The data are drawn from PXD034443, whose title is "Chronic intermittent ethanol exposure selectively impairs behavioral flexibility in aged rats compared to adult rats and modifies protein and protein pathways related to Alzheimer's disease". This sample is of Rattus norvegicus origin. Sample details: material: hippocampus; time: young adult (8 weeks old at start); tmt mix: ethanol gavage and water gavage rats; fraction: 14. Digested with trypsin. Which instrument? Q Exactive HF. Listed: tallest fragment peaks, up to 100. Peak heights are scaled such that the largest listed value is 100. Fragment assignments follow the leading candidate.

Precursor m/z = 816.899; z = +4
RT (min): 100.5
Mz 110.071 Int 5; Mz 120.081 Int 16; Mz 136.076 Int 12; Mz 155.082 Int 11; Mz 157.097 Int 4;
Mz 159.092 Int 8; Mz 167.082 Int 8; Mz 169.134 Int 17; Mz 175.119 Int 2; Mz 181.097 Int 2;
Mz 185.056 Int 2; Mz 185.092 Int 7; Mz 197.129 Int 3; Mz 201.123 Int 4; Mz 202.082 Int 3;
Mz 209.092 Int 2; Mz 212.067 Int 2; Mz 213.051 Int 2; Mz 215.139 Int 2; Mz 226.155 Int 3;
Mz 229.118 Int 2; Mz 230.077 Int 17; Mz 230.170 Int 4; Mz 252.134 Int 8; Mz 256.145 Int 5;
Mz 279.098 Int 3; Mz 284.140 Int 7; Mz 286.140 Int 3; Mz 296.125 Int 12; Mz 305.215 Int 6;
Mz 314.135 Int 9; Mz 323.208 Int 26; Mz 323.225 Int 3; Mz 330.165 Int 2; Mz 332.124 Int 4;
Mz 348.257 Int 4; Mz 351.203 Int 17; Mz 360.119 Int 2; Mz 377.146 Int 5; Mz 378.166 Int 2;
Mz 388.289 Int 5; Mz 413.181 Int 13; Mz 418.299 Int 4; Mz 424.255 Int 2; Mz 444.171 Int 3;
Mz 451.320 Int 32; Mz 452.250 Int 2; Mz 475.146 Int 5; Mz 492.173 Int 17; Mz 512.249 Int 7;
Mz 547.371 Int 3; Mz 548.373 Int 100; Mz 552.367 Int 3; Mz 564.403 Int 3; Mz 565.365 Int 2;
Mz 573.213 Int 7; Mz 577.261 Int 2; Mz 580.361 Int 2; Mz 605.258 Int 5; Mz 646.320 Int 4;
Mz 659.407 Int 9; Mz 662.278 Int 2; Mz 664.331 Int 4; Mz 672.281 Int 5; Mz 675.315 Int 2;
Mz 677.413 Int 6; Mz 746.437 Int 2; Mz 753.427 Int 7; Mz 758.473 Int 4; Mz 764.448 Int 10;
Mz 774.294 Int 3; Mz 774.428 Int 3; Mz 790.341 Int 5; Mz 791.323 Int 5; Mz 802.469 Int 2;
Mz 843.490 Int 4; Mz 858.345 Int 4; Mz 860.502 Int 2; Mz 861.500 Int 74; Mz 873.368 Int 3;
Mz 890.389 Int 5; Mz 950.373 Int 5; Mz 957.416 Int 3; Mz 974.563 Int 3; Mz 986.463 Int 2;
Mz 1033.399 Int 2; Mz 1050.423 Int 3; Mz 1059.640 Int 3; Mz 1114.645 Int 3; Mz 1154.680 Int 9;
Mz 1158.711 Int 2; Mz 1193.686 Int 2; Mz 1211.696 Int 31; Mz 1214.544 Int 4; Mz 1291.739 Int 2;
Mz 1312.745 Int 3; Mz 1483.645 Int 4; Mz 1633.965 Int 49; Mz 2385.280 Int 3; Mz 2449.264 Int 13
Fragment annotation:
- 451.320: y1 +K(+304.21)
- 548.373: y2 +P
- 677.413: y3 +E
- 764.448: y4 +S
- 861.500: y5 +P
- 1114.645: y8 +GPV
- 1211.696: y9 +P
- 1312.745: y10 +T
- 230.077: b2 +DN
- 377.146: b3 +F
- 492.173: b4 +D
- 605.258: b5 +I
- 662.278: b6 +G
- 791.323: b7 +E
- 890.389: b8 +V
- 1050.423: b9 +C(+57.02)
- 659.407: y3-H2O
- 746.437: y4-H2O
- 843.490: y5-H2O
- 1193.686: y9-H2O
- 212.067: b2-H2O
- 213.051: b2-NH3
- 360.119: b3-NH3
- 475.146: b4-NH3
- 774.294: b7-NH3
- 873.368: b8-NH3
- 1033.399: b9-NH3
- 202.082: a2
- 577.261: a5
- 155.082: internal PG
- 157.097: internal PS-CO
- 167.082: internal PS-H2O
- 169.134: internal PV-CO
- 185.092: internal PS
- 197.129: internal PV
- 201.123: internal DI-CO
- 215.139: internal LT
- 229.118: internal DI
- 252.134: internal PGP
- 256.145: internal PW-CO
- 279.098: internal YD
- 284.140: internal PW
- 286.140: internal DIG
- 296.125: internal PSE-H2O
- 314.135: internal PSE
- 330.165: internal DLT
- 351.203: internal PGPV
- 378.166: internal VYD
- 413.181: internal PWE
- 444.171: internal C(+57.02)PW
- 512.249: internal PWEV
- 573.213: internal C(+57.02)PWE
- 675.315: internal PWEVY
- 790.341: internal PWEVYD
- 120.081: imm. F
- 136.076: imm. Y
- 159.092: imm. W
- 305.215: intact tag
Possible sequences:
#1 DNFDIGEVC(+57.02)PWEVYDLTPGPVPSEPK(+304.21) [secure]
Mods: carbamidomethylation on C9 and a TMTpro tag on K26; Chemical formula: C142[13C]7H219N31[15N]2O47S; Cleavages seen: 16 of 25; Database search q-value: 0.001; Source protein: Metabotropic glycine receptor (Gpr158, D4A6L0); Order not shown by the fragments: D1-N2, P10-L16, G19-V21